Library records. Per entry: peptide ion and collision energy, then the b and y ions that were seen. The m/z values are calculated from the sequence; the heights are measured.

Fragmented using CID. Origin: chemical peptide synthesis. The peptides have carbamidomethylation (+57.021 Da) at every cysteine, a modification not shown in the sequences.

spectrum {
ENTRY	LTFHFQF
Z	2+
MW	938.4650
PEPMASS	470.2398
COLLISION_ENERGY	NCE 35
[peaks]
	166.086/29% "y1"
	215.139/19% "b2"
	250.137/1% "b4(2+)"
	294.145/2% "y2"
	323.671/1% "b5(2+)"
	362.207/1% "b3"
	363.174/1% "y5(2+)"
	387.700/19% "b6(2+)"
	413.698/2% "y6(2+)"
	441.213/6% "y3"
	499.266/7% "b4"
	578.272/3% "y4"
	646.335/8% "b5"
	725.341/53% "y5"
	774.393/100% "b6"
	826.388/12% "y6"
}

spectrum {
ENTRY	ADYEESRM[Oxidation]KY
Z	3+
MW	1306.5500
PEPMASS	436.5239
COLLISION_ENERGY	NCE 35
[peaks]
	182.081/2% "y1"
	187.071/32% "b2"
	229.109/1% "y3(2+)"
	307.160/1% "y4(2+)"
	310.176/1% "y2"
	350.676/29% "y5(2+)"
	426.180/1% "b7(2+)"
	457.212/1% "y3"
	479.719/52% "y7(2+)"
	499.698/1% "b8(2+)"
	561.250/90% "y8(2+)"
	563.745/3% "b9(2+)"
	608.220/2% "b5"
	613.313/1% "y4"
	618.764/100% "y9(2+)"
	695.252/1% "b6"
	700.345/1% "y5"
	829.387/1% "y6"
	851.353/1% "b7"
	958.430/1% "y7"
	998.388/1% "b8"
}

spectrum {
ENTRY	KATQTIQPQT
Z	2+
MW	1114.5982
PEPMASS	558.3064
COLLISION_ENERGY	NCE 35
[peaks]
	200.139/1% "b2"
	248.124/1% "y2"
	301.187/1% "b3"
	322.192/1% "b6(2+)"
	345.177/61% "y3"
	386.222/1% "b7(2+)"
	429.246/3% "b4"
	434.748/1% "b8(2+)"
	473.235/22% "y4"
	498.777/23% "b9(2+)"
	530.293/3% "b5"
	586.320/1% "y5"
	643.377/32% "b6"
	687.367/4% "y6"
	771.436/100% "b7"
	815.426/1% "y7"
	868.489/2% "b8"
	916.473/1% "y8"
	987.511/1% "y9"
	996.547/1% "b9"
}

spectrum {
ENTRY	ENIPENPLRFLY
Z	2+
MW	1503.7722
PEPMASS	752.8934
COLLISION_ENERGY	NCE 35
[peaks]
	244.093/5% "b2"
	295.165/3% "y2"
	357.177/7% "b3"
	404.739/1% "y6(2+)"
	442.234/4% "y3"
	454.230/1% "b4"
	461.761/1% "y7(2+)"
	532.280/3% "b9(2+)"
	574.809/23% "y9(2+)"
	583.272/4% "b5"
	598.335/9% "y4"
	605.814/44% "b10(2+)"
	631.351/8% "y10(2+)"
	662.356/100% "b11(2+)"
	688.372/1% "y11(2+)"
	697.315/3% "b6"
	711.419/1% "y5"
	794.368/1% "b7"
	808.472/11% "y6"
	907.452/2% "b8"
	922.515/5% "y7"
	1051.557/1% "y8"
	1063.553/11% "b9"
	1148.610/40% "y9"
	1210.621/7% "b10"
	1261.694/1% "y10"
	1323.706/2% "b11"
}

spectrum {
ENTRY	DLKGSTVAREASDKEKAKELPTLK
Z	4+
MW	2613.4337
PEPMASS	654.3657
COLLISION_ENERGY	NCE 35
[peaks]
	229.118/8% "b2"
	251.137/2% "b5(2+)"
	260.197/5% "y2"
	276.844/1% "y7(3+)"
	286.194/1% "y5(2+)"
	300.524/1% "y8(3+)"
	310.179/1% "b9(3+)"
	343.222/2% "y9(3+)"
	350.716/2% "y6(2+)"
	351.195/1% "b7(2+)"
	353.193/2% "b10(3+)"
	357.213/4% "b3"
	361.245/3% "y3"
	376.872/1% "b11(3+)"
	386.236/2% "y10(3+)"
	414.235/7% "b4"
	428.934/3% "y11(3+)"
	444.225/2% "b13(3+)"
	450.282/9% "y8(2+)"
	458.297/19% "y4"
	464.764/5% "b9(2+)"
	467.277/1% "y12(3+)"
	496.287/9% "y13(3+)"
	501.267/5% "b5"
	514.329/32% "y9(2+)"
	529.285/2% "b10(2+)"
	529.937/3% "b15(3+)"
	562.981/6% "y15(3+)"
	564.804/4% "b11(2+)"
	571.381/27% "y5"
	572.636/57% "b16(3+)"
	578.850/28% "y10(2+)"
	596.315/32% "b17(3+)"
	602.314/12% "b6"
	608.320/21% "b12(2+)"
	638.693/42% "y17(3+)"
	642.898/81% "y11(2+)"
	665.833/37% "b13(2+)"
	671.716/12% "y18(3+)"
	700.411/36% "y12(2+)"
	700.424/36% "y6"
	701.383/19% "b7"
	705.399/28% "y19(3+)"
	719.722/18% "b20(3+)"
	729.881/17% "b14(2+)"
	734.409/47% "y20(3+)"
	743.927/9% "y13(2+)"
	752.073/12% "b21(3+)"
	772.420/13% "b8"
	779.446/39% "y14(2+)"
	785.755/43% "b22(3+)"
	794.402/32% "b15(2+)"
	796.115/100% "y22(3+)"
	823.450/79% "b23(3+)"
	828.519/40% "y7"
	843.967/29% "y15(2+)"
	858.450/20% "b16(2+)"
	893.968/9% "b17(2+)"
	899.556/49% "y8"
	928.521/4% "b9"
	957.536/8% "y17(2+)"
	958.016/8% "b18(2+)"
	1022.537/4% "b19(2+)"
	1027.651/10% "y9"
	1057.564/13% "b10"
	1057.594/13% "y19(2+)"
	1079.079/7% "b20(2+)"
	1101.110/1% "y20(2+)"
	1127.605/1% "b21(2+)"
	1128.601/1% "b11"
	1129.621/3% "y21(2+)"
	1156.694/4% "y10"
	1215.633/1% "b12"
	1250.211/1% "y23(2+)"
	1284.789/1% "y11"
	1330.660/2% "b13"
	1458.755/1% "b14"
}

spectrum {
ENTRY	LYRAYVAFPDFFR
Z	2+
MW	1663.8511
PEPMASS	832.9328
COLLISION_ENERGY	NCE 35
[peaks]
	277.155/1% "b2"
	322.187/2% "y2"
	414.706/1% "y6(2+)"
	419.235/1% "b7(2+)"
	433.256/7% "b3"
	450.224/1% "y7(2+)"
	469.256/81% "y3"
	492.769/1% "b8(2+)"
	499.758/1% "y8(2+)"
	504.293/2% "b4"
	541.295/1% "b9(2+)"
	581.290/1% "y9(2+)"
	584.283/3% "y4"
	598.809/1% "b10(2+)"
	667.356/4% "b5"
	672.343/1% "b11(2+)"
	681.336/12% "y5"
	694.859/5% "y11(2+)"
	745.877/1% "b12(2+)"
	766.425/6% "b6"
	776.391/4% "y12(2+)"
	828.404/2% "y6"
	837.462/5% "b7"
	899.441/17% "y7"
	984.530/23% "b8"
	998.509/10% "y8"
	1081.583/1% "b9"
	1161.573/12% "y9"
	1196.610/100% "b10"
	1232.610/18% "y10"
	1343.678/5% "b11"
	1490.747/7% "b12"
}

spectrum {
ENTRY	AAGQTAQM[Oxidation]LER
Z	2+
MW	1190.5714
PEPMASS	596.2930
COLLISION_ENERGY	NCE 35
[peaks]
	175.119/6% "y1"
	200.103/2% "b3"
	304.162/19% "y2"
	328.162/14% "b4"
	346.673/1% "y5(2+)"
	382.192/1% "y6(2+)"
	417.246/17% "y3"
	429.209/13% "b5"
	432.716/6% "y7(2+)"
	496.745/10% "y8(2+)"
	500.246/14% "b6"
	525.256/62% "y9(2+)"
	560.774/16% "y10(2+)"
	564.281/54% "y4"
	628.305/10% "b7"
	692.340/62% "y5"
	763.377/73% "y6"
	775.340/6% "b8"
	864.424/100% "y7"
	888.424/11% "b9"
	992.483/2% "y8"
	1017.467/21% "b10"
	1049.504/9% "y9"
	1120.542/1% "y10"
}

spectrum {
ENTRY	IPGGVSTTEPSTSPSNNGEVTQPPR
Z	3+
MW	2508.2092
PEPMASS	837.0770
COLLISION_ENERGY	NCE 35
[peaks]
	249.145/1% "y4(2+)"
	268.166/1% "b3"
	272.172/1% "y2"
	325.187/1% "b4"
	349.203/1% "y6(2+)"
	369.224/100% "y3"
	424.255/5% "b5"
	442.235/1% "y8(2+)"
	497.283/12% "y4"
	499.257/2% "y9(2+)"
	511.287/2% "b6"
	556.278/4% "y10(2+)"
	598.331/41% "y5"
	612.335/5% "b7"
	648.321/44% "y12(2+)"
	691.837/11% "y13(2+)"
	697.399/25% "y6"
	713.383/8% "b8"
	742.360/5% "y14(2+)"
	826.442/8% "y7"
	842.425/57% "b9"
	883.463/13% "y8"
	898.924/7% "y17(2+)"
	939.478/5% "b10"
	997.506/13% "y9"
	1026.510/7% "b11"
	1043.488/6% "y20(2+)"
	1111.549/3% "y10"
	1121.533/1% "y22(2+)"
	1127.558/21% "b12"
	1150.043/1% "y23(2+)"
	1198.570/3% "y24(2+)"
	1198.581/3% "y11"
	1214.590/40% "b13"
	1295.634/10% "y12"
	1311.643/1% "b14"
	1382.666/1% "y13"
	1398.675/2% "b15"
	1483.714/1% "y14"
	1512.718/4% "b16"
	1626.761/1% "b17"
	1683.782/1% "b18"
	1812.825/1% "b19"
	1911.893/1% "b20"
}

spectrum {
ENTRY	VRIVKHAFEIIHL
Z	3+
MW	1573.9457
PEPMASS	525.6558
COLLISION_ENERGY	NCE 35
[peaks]
	185.134/3% "b3(2+)"
	248.168/1% "y4(2+)"
	256.177/2% "b2"
	269.161/10% "y2"
	298.716/2% "b5(2+)"
	367.245/7% "b6(2+)"
	369.261/2% "b3"
	382.245/3% "y3"
	386.224/1% "y6(2+)"
	402.764/26% "b7(2+)"
	421.742/1% "y7(2+)"
	468.329/10% "b4"
	476.298/21% "b8(2+)"
	490.272/27% "y8(2+)"
	495.329/7% "y4"
	540.819/5% "b9(2+)"
	554.319/1% "y9(2+)"
	596.424/29% "b5"
	597.361/32% "b10(2+)"
	603.853/2% "y10(2+)"
	624.372/7% "y5"
	653.903/100% "b11(2+)"
	660.395/3% "y11(2+)"
	722.433/30% "b12(2+)"
	733.483/2% "b6"
	738.446/1% "y12(2+)"
	771.440/14% "y6"
	804.520/1% "b7"
	842.477/14% "y7"
	951.589/1% "b8"
	979.536/2% "y8"
	1080.631/1% "b9"
	1193.715/1% "b10"
	1306.799/1% "b11"
}

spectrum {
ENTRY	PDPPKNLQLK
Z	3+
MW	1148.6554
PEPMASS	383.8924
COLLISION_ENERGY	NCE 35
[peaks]
	147.113/1% "y1"
	194.631/1% "y3(2+)"
	213.087/15% "b2"
	251.173/1% "y4(2+)"
	260.197/1% "y2"
	268.147/2% "b5(2+)"
	308.195/2% "y5(2+)"
	310.140/2% "b3"
	325.169/1% "b6(2+)"
	372.242/3% "y6(2+)"
	388.255/1% "y3"
	407.193/3% "b4"
	420.769/3% "y7(2+)"
	445.740/1% "b8(2+)"
	469.295/100% "y8(2+)"
	501.340/3% "y4"
	502.282/1% "b9(2+)"
	526.809/5% "y9(2+)"
	535.287/2% "b5"
	615.382/5% "y5"
	649.330/1% "b6"
	743.477/1% "y6"
	762.414/1% "b7"
	840.530/1% "y7"
	890.473/1% "b8"
}